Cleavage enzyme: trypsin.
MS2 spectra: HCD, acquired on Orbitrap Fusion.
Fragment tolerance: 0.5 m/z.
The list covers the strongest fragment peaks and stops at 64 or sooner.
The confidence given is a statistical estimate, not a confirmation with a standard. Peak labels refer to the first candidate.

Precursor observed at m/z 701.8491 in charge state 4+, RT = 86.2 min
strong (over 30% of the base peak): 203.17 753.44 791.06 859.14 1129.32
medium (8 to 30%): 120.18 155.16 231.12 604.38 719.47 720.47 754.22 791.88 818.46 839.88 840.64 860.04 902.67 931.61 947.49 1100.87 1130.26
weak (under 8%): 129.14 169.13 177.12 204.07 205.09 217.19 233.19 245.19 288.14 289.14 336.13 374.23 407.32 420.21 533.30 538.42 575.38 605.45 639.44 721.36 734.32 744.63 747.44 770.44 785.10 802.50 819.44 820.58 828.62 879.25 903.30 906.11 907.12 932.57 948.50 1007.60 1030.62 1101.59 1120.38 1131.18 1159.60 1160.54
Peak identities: 120.18 -> imm. F | 203.17 -> a2 | 231.12 -> b2 | 288.14 -> b3 | 420.21 -> y3 | 533.30 -> y4 | 538.42 -> y9++ | 575.38 -> b11++ | 604.38 -> y5 | 639.44 -> y11++ | 719.47 -> y6 | 744.63 -> y13++ | 753.44 -> y21+++ | 791.06 -> y22+++ | 818.46 -> y7 | 828.62 -> y15++ | 839.88 -> y23+++ or b24+++ | 859.14 -> y24+++ | 902.67 -> y25+++ | 947.49 -> y8 | 948.50 -> y8 isotope | 1007.60 -> y18++ | 1100.87 -> y20++ or b21++ | 1129.32 -> y21++
Best candidate: VMGFIGGT(+27.99)SDRPAPISDKEVDAIMNR - 0.55 / VMGFIGGTS(+27.99)DRPAPISDKEVDAIMNR - 0.30